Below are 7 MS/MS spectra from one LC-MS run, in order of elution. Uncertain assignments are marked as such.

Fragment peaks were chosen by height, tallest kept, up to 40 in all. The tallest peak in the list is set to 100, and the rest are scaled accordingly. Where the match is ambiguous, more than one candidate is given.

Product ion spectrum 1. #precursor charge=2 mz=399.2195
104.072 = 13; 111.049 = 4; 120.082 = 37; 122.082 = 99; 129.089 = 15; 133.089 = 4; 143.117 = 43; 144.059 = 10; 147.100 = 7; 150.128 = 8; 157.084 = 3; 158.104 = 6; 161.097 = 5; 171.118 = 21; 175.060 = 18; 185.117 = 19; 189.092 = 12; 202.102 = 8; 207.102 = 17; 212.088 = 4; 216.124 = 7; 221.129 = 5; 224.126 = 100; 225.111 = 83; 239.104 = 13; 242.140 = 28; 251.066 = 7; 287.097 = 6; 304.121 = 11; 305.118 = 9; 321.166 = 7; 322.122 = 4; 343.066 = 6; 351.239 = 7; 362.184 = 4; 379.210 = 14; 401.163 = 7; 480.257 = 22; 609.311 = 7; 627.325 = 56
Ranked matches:
1. AVFTGFR - 75%
2. another sequence or form - 25%
Precursor neutral mass: 796.424 Da
Explained peaks: 627.325 (y5), 143.117 (a2), 120.082 (imm. F), 480.257 (y4), 379.210 (y3), 609.311 (y5-H2O), 362.184 (y3-NH3)

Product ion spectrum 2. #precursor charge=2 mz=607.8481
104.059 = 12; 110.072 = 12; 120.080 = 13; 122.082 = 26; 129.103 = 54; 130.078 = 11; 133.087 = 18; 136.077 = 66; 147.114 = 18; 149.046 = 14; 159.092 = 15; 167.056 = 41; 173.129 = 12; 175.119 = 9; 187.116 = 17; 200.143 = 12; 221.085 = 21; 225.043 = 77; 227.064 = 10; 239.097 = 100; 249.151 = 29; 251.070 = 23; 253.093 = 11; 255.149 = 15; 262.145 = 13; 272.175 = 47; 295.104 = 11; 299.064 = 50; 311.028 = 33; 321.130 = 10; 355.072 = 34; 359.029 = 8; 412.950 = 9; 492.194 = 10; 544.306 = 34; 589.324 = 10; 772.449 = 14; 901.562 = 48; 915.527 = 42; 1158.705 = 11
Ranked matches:
1. WIASQLQQIK - 50%
2. another sequence or form - 50%
Precursor neutral mass: 1213.682 Da
Explained peaks: 129.103 (y1-H2O), 272.175 (a2), 915.527 (y8), 147.114 (y1), 159.092 (imm. W)

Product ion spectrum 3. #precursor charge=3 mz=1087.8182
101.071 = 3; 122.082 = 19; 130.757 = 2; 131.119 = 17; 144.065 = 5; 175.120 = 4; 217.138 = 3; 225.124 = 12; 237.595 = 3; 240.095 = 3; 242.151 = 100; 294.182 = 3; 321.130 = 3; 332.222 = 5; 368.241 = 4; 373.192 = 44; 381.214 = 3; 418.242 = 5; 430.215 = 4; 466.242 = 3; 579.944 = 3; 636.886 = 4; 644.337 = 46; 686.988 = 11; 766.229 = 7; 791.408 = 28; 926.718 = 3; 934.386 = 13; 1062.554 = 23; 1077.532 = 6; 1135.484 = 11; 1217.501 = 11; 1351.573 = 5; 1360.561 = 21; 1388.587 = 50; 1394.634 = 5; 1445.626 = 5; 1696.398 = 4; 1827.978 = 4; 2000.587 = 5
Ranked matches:
1. LQMIGPGMYSQSTGPCTDCGGDGTIFPEKDR - 90%
Bonds covered: 10 of 30
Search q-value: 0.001
Precursor neutral mass: 3260.433 Da
Explained peaks: 242.151 (b2), 1388.587 (y27 2+), 644.337 (y5), 373.192 (b3), 791.408 (y6), 1062.554 (y9), 934.386 (y18 2+), 225.124 (b2-NH3), 1217.501 (y23 2+), 1394.634 (b13), 1351.573 (y26-NH3 2+), 418.242 (y3), 430.215 (QMIG internal), 175.120 (y1), 101.071 (imm. Q)

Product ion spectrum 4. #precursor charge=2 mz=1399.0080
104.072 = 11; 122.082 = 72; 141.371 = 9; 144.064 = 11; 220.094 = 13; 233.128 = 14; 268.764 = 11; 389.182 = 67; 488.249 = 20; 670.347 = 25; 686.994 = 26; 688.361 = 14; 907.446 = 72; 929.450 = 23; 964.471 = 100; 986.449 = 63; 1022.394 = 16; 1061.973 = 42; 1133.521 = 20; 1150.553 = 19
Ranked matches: no reliable match
Precursor neutral mass: 2796.001 Da

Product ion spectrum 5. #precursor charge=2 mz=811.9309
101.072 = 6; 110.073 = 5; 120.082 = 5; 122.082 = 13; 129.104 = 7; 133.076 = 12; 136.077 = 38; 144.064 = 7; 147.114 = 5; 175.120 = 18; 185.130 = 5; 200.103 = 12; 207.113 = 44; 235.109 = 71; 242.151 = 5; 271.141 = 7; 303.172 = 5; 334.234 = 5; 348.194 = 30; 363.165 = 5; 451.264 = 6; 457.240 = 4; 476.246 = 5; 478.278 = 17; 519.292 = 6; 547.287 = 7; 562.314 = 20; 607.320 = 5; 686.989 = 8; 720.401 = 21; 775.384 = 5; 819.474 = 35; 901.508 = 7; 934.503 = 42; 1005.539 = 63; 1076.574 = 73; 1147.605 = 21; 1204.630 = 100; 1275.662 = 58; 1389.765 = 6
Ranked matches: none found
Precursor neutral mass: 1621.847 Da

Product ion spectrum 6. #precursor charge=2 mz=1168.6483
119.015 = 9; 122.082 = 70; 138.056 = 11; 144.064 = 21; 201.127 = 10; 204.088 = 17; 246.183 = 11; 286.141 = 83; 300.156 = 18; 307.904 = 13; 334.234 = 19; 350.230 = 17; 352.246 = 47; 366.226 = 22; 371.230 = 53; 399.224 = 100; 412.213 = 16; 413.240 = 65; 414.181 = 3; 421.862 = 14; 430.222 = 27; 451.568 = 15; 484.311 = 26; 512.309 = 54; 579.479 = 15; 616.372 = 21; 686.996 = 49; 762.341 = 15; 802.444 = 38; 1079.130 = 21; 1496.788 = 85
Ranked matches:
1. VADIILNTPELNQLWLQEVK - 90%
Bonds covered: 7 of 19
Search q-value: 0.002
Precursor neutral mass: 2335.282 Da
Explained peaks: 399.224 (b4), 1496.788 (y12), 286.141 (b3), 413.240 (ADII internal), 512.309 (b5), 371.230 (a4), 802.444 (y6), 484.311 (a5), 616.372 (y5), 300.156 (ADI internal), 246.183 (y2)

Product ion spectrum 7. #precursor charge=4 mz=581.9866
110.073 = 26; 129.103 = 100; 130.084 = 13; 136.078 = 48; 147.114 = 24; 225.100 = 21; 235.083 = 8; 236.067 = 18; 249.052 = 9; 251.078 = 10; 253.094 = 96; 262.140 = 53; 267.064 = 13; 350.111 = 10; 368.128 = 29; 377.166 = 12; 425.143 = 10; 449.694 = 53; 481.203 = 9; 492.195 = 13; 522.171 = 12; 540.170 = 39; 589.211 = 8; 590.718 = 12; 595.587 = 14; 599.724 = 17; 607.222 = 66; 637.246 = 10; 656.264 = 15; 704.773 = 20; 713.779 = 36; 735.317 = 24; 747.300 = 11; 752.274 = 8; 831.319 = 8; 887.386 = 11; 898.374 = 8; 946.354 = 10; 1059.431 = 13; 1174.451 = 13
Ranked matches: no confident match
Precursor neutral mass: 2323.917 Da

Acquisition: The material is from Paramecium tetraurelia. Sample details: material: whole-cell extract; time: beginning of sexual cycle (meiosis); medium: WGP medium, then starved; extract: anti-FLAG immunoprecipitate. Digestion: trypsin. Mass spectrometer: Q Exactive.